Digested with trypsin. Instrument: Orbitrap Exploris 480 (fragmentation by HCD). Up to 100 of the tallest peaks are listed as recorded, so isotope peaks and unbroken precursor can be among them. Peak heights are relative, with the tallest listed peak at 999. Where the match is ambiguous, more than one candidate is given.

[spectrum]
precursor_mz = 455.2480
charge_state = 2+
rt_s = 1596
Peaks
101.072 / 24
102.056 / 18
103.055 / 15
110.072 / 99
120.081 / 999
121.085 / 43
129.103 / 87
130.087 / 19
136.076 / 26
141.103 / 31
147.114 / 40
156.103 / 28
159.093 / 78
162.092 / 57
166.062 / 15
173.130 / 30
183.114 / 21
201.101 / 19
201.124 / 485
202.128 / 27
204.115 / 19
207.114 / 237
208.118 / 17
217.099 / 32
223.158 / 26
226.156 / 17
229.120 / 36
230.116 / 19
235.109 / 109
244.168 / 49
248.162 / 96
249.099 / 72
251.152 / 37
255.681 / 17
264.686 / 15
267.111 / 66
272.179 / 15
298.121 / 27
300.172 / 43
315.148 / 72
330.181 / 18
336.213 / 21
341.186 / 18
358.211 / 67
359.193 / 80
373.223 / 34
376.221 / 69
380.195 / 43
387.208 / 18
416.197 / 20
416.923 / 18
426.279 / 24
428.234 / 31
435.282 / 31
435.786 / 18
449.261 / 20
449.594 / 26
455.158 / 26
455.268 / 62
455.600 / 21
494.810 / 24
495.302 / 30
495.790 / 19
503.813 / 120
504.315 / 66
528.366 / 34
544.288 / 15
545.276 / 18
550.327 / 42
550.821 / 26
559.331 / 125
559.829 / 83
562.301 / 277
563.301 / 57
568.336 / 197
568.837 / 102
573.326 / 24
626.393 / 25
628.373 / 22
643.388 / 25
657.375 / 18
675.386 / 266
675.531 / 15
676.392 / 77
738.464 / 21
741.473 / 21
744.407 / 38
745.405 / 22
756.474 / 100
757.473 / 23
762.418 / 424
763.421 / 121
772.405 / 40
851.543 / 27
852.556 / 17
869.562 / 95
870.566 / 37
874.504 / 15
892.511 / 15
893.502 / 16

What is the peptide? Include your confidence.
1. FSLWQTK	high, 99%

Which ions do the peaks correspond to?
101.072: imm Q, 120.081: imm F, 121.085: imm F iso1, 129.103: y1-H2O, 130.087: y1-NH3, 147.114: y1, 159.093: imm W, 173.130: internal SL-CO, 183.114: internal SL-H2O, 201.124: internal SL, 202.128: internal SL iso1, 207.114: a2, 208.118: a2 iso1, 217.099: b2-H2O, 230.116: internal QT, 235.109: b2, 248.162: y2, 272.179: internal LW-CO, 300.172: internal LW, 315.148: internal WQ, 330.181: b3-H2O, 358.211: y3-H2O, 359.193: y3-NH3, 376.221: y3, 387.208: internal SLW, 416.197: internal WQT, 428.234: internal LWQ, 544.288: y4-H2O, 545.276: y4-NH3, 562.301: y4, 563.301: y4 iso1, 657.375: y5-H2O, 675.386: y5, 676.392: y5 iso1, 744.407: y6-H2O, 745.405: y6-H2O iso1, 762.418: y6, 763.421: y6 iso1

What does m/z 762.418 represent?
Ion: y6. m/z: 762.418. Corresponds to the last 6 residues (SLWQTK), charge 1+.

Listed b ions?
b2.